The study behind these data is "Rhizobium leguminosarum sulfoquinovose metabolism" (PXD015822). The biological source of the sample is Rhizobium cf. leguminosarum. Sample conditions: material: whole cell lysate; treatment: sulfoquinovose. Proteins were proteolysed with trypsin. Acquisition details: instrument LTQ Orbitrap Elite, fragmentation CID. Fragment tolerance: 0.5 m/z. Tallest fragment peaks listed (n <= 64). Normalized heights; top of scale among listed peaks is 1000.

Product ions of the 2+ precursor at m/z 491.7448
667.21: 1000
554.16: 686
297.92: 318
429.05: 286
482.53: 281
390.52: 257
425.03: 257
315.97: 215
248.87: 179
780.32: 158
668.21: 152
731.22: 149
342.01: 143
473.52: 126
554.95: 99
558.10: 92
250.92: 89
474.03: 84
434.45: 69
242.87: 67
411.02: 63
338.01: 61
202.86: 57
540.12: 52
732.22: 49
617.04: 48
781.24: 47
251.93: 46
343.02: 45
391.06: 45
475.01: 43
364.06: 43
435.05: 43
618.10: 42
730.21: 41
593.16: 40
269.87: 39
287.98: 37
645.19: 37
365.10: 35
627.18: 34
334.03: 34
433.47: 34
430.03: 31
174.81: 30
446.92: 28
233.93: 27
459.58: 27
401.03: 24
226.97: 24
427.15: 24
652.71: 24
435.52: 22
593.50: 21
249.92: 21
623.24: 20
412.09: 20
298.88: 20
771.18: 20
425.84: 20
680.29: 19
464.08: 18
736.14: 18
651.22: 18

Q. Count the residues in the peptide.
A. 8 residues long.

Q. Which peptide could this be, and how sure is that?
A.
1. DSIIESYR | 0.99

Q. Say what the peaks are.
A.
mz,ion
202.86,b2
287.98,a3
297.92,b3-H2O
315.97,b3
334.03,y5 2+
338.01,y2
390.52,y6 2+
411.02,b4-H2O
425.03,y3
425.84,y3 13C
429.05,b4
430.03,b4 13C
482.53,parent-H2O 2+
540.12,b5-H2O
554.16,y4
558.10,b5
627.18,b6-H2O
645.19,b6
667.21,y5
668.21,y5 13C
780.32,y6
781.24,y6 13C

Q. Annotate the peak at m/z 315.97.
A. m/z 315.97 is b3: the first 3 residues (DSI), charge 1+.

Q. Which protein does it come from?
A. DNA topoisomerase 4 subunit A (parC, A0A179B843, Rhizobium leguminosarum), residues 236 to 243; number of other genes with the same peptide: 1.

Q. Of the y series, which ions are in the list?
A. y2, y3, y4, y5 and y6.

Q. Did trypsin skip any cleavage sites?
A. No.